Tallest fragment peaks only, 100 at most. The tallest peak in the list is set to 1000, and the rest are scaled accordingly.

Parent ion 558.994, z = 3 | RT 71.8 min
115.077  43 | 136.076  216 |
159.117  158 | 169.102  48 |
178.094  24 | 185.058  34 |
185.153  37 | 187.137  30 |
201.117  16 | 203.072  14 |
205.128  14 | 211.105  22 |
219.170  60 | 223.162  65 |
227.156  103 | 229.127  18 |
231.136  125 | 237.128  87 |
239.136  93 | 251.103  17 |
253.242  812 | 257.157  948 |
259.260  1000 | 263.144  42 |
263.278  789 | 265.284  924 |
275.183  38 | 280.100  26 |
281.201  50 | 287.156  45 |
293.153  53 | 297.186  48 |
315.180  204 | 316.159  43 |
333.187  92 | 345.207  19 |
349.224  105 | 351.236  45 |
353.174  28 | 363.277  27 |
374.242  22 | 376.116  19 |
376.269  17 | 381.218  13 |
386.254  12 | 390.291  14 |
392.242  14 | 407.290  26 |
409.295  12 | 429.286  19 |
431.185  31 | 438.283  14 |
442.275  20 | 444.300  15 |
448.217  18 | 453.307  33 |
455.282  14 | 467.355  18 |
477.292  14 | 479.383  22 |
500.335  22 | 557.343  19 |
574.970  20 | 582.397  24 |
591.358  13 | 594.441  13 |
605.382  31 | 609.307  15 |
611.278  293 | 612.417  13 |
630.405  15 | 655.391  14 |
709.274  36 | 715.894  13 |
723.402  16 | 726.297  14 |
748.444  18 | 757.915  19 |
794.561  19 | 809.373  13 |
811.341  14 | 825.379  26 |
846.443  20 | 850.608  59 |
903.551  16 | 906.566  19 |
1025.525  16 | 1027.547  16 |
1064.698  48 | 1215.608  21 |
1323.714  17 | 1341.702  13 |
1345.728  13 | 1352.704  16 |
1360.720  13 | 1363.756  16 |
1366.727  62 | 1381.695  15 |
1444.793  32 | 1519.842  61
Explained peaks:
  333.187 y_3 +SAR
  448.217 y_4 +D
  611.278 y_5 +Y
  726.297 y_6 +D
  825.379 y_7 +V
  850.608 b_2 +[+304.2071]-K[+304.2071]L
  1064.698 b_4 +VD
  229.127 y_2-NH3
  315.180 y_3-H2O
  316.159 y_3-NH3
  431.185 y_4-NH3
  709.274 y_6-NH3
  605.382 b_5-H2O++
  136.076 Y immonium
Match: [+304.2071]-K[+304.2071]LVDYDSAR
Match confidence: strong
Modified residues: a TMTpro tag on the N-terminus and a TMTpro tag on K1; Backbone bonds with an ion: 5 of 8; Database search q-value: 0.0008; Precursor neutral mass: 1673.960 Da

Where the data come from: Taxon: Cricetulus griseus. Conditions of this sample: run type: fraction series; strain: CHO-K1 GS; material: cells; extract: tryptic peptides, high pH reversed-phase fraction; fraction: fraction 3. Cleaved with trypsin. MS instrument: timsTOF Pro.